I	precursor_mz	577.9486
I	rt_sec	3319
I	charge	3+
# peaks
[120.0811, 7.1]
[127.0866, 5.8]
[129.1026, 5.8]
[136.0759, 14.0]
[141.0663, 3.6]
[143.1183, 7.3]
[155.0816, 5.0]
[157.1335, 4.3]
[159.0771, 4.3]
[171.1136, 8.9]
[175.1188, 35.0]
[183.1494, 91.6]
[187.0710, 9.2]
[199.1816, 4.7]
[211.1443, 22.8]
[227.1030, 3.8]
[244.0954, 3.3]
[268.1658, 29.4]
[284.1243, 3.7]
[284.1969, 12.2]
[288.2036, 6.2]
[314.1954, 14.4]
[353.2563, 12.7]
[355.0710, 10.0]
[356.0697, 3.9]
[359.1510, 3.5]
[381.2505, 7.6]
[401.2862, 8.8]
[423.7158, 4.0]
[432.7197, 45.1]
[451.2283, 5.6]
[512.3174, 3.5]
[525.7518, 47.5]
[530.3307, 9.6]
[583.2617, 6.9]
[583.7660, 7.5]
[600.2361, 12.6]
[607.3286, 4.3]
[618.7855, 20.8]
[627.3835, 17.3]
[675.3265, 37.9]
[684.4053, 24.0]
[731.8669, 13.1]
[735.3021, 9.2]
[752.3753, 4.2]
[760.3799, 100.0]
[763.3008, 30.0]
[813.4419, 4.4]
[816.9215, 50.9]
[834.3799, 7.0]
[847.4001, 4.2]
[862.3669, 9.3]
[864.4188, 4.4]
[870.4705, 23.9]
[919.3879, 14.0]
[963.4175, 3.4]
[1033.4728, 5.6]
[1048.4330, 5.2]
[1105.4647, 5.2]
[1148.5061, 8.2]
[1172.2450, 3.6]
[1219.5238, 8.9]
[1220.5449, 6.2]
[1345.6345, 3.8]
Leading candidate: [Formyl]-NEGRDYVGEGPEILR (0.60)
Measured neutral mass: 1730.824 Da
Peaks accounted for: imm. Y at 136.08; y1 at 175.12; a2 at 244.10; int. EGP at 284.12; y2 at 288.20; y5^2 at 314.20; y3 at 401.29; y4-H2O at 512.32; y4 at 530.33; b5 at 600.24; y5 at 627.38; y6 at 684.41; a6 at 735.30; b6 at 763.30; y7 at 813.44; a7 at 834.38; b7 at 862.37; y8 at 870.47; b8 at 919.39; b9 at 1048.43; b10 at 1105.46

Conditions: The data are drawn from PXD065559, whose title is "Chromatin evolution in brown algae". Recorded for this sample: organism: Undaria pinnatifida; medium: Provasoli enriched seawater; extract: acid-extracted histones, in-gel trypsin digest; method: Orbitrap Astral, data-dependent acquisition. The proteins underwent trypsin digestion. MS2 fragmentation method: HCD.